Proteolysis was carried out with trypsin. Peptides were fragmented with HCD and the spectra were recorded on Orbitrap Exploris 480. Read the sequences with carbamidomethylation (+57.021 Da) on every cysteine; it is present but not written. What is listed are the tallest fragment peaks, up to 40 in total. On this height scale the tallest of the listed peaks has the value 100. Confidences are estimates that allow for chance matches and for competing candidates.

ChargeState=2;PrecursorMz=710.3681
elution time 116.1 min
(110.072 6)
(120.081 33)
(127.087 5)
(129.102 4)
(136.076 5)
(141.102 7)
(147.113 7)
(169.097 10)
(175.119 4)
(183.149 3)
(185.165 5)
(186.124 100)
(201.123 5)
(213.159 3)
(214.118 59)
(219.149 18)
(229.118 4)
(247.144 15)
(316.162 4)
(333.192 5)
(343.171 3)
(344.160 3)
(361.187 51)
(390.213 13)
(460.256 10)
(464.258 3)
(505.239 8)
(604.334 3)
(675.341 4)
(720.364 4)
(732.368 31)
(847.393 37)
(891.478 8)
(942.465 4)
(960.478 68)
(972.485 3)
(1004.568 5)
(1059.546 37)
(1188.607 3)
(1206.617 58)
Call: NVFVLDGGLDGWK
Confidence: 0.99
Other candidates: none close
Modifications: none
Bonds covered: 10 of 12
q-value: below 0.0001
Order taken from the database: N1-V2, G8-L9
Assignments:
(110.072 6) [?]
(120.081 33) [immonium F]
(127.087 5) [?]
(129.102 4) [y_1-H2O]
(136.076 5) [?]
(141.102 7) [?]
(147.113 7) [y_1]
(169.097 10) [?]
(175.119 4) [?]
(183.149 3) [?]
(185.165 5) [int. VL-CO]
(186.124 100) [a_2]
(201.123 5) [int. LD-CO]
(213.159 3) [int. VL]
(214.118 59) [b_2]
(219.149 18) [int. VF-CO]
(229.118 4) [int. LD]
(247.144 15) [int. VF]
(316.162 4) [y_2-NH3]
(333.192 5) [y_2]
(343.171 3) [?]
(344.160 3) [b_3-NH3]
(361.187 51) [b_3]
(390.213 13) [y_3]
(460.256 10) [b_4]
(464.258 3) [?]
(505.239 8) [y_4]
(604.334 3) [?]
(675.341 4) [y_6]
(720.364 4) [?]
(732.368 31) [y_7]
(847.393 37) [y_8]
(891.478 8) [?]
(942.465 4) [y_9-H2O]
(960.478 68) [y_9]
(972.485 3) [?]
(1004.568 5) [?]
(1059.546 37) [y_10]
(1188.607 3) [y_11-H2O]
(1206.617 58) [y_11]